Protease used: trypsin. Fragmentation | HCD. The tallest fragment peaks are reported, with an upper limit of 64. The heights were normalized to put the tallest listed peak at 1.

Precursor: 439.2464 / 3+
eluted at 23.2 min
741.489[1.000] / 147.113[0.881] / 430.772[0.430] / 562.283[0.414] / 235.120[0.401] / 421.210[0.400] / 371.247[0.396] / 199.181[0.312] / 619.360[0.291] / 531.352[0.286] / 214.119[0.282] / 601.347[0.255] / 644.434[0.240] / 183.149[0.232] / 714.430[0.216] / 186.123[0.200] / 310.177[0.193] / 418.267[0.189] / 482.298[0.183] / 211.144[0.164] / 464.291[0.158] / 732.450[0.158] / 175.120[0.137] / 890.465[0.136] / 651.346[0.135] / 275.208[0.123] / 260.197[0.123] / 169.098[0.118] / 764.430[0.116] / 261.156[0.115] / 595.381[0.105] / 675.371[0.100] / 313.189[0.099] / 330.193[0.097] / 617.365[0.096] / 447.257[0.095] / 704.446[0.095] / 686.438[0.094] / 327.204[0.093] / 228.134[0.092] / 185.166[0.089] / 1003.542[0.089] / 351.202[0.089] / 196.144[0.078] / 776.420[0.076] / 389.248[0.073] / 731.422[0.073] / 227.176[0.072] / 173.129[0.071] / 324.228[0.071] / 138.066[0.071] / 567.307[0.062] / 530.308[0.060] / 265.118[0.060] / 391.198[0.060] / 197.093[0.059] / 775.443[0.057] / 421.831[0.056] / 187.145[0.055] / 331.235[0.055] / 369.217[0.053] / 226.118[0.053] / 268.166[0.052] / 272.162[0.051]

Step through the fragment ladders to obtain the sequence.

The precursor's neutral mass is 1314.717 Da, given m/z 439.2464 and charge 3+.

y series, read from the C-terminus, starting from water plus a proton (19.018):
y1 147.113: +128.095 = K
y2 275.208: +128.095 = K
y4 447.257: +172.049 = a gap that fits D + G (order open)
y5 562.283: +115.026 = a mass that would fit D
y6 675.371: +113.088 = L/I
y7 776.420: +101.049 = T
y8 890.465: +114.045 = N
y9 1003.542: +113.077 = L/I
Whole peptide (MH+) minus the last y ion: 312.18 = a mass that would fit R + R

Reading the b ions from the N-terminus, with a proton (1.007) as the start:
b2 214.119: +213.112 = a gap that fits G + R, or N + V (order open)
b3 313.189: +99.070 = V

Combined: [213.112]VLNTL[115.026][172.049]KK. These steps give only the mass of each gap. Mass does not tell L from I, so L stands for either.

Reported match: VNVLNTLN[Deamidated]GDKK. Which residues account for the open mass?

Gap 213.112 -> VN (213.111)
Gap 115.026 -> N[Deamidated] (115.027)
Gap 172.049 -> GD (172.048)
Peptide mass: 1314.714 Da (calculated).

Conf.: 99%
What each peak is: 147.11 (y1), 186.12 (a2), 197.09 (b2-NH3), 214.12 (b2), 275.21 (y2), 313.19 (b3), 327.20 (NVL internal), 447.26 (y4), 562.28 (y5), 675.37 (y6), 776.42 (y7), 890.47 (y8), 1003.54 (y9)